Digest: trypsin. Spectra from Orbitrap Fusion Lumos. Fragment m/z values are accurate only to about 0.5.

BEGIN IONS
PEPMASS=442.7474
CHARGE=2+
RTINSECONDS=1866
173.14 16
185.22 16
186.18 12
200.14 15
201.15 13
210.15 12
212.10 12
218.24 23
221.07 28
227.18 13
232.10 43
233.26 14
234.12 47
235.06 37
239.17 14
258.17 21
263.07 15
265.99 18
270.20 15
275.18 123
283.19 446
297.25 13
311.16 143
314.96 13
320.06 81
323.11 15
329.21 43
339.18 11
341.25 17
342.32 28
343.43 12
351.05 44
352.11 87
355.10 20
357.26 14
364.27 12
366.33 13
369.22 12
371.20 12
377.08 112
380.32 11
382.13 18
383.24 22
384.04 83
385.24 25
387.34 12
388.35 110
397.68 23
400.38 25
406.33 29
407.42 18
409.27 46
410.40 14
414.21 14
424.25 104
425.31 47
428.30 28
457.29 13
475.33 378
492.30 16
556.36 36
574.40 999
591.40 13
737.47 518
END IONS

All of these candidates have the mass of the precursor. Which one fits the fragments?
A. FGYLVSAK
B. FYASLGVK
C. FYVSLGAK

C
Matched ions (b and y): 3 for A, 5 for B and 9 for C.

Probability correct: 0.99
What each peak is: y2 (218.24) | y3-NH3 (258.17) | y3 (275.18) | a2 (283.19) | b2 (311.16) | y4 (388.35) | y5 (475.33) | y6-H2O (556.36) | y6 (574.40) | y7 (737.47)